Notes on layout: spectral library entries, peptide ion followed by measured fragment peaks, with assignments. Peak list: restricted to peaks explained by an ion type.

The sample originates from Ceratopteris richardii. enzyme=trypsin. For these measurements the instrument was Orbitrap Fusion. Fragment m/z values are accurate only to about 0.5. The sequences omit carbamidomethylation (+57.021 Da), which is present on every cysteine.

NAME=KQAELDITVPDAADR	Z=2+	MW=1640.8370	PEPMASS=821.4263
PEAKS
ion at 432.0, 0.36 [y4]
ion at 626.2, 0.34 [y6-H2O]
ion at 644.2, 1.00 [y6]
ion at 645.2, 0.38 [y6 iso1]
ion at 685.2, 0.50 [b6]
ion at 798.3, 0.36 [b7]
ion at 812.5, 0.62 [precursor-H2O^2]
ion at 844.3, 0.65 [y8]
ion at 845.2, 0.30 [y8 iso1]
ion at 998.4, 0.50 [b9]
ion at 999.4, 0.32 [b9 iso1]
ion at 1185.4, 0.36 [y11]
ion at 1513.9, 0.30 [y14]
$$$$
How sure: near certain

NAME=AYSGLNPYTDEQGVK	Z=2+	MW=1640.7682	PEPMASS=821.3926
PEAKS
ion at 414.0, 0.05 [y4-NH3]
ion at 431.0, 0.08 [y4]
ion at 492.1, 0.11 [b5]
ion at 560.2, 0.06 [y5]
ion at 575.5, 0.08 [y10^2]
ion at 588.1, 0.09 [b6-H2O]
ion at 589.2, 0.19 [b6-NH3]
ion at 590.2, 0.10 [b6-NH3 iso1]
ion at 606.2, 0.11 [b6]
ion at 607.1, 0.04 [b6 iso1]
ion at 675.3, 0.10 [y6]
ion at 704.3, 0.35 [y13^2]
ion at 776.3, 0.08 [y7]
ion at 777.2, 0.05 [y7 iso1]
ion at 785.7, 0.04 [y14^2]
ion at 812.0, 0.12 [precursor-H2O^2]
ion at 866.3, 0.04 [b8]
ion at 1036.3, 1.00 [y9]
ion at 1037.2, 0.51 [y9 iso1]
ion at 1082.2, 0.04 [b10]
ion at 1150.2, 0.39 [y10]
ion at 1151.2, 0.33 [y10 iso1]
ion at 1263.4, 0.04 [y11]
ion at 1495.4, 0.09 [b14]
ion at 1496.4, 0.07 [b14 iso1]
$$$$
How sure: near certain

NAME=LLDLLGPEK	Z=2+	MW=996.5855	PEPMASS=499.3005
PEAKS
ion at 199.2, 0.19 [a2]
ion at 227.2, 0.21 [b2]
ion at 342.3, 0.15 [b3]
ion at 427.3, 0.09 [a4]
ion at 430.3, 0.45 [y4]
ion at 490.0, 0.86 [precursor-H2O^2]
ion at 543.3, 0.16 [y5]
ion at 568.3, 0.29 [b5]
ion at 656.3, 0.12 [y6]
ion at 704.3, 0.08 [b7-H2O]
ion at 771.4, 1.00 [y7]
ion at 772.3, 0.34 [y7 iso1]
ion at 851.6, 0.12 [b8]
$$$$
How sure: near certain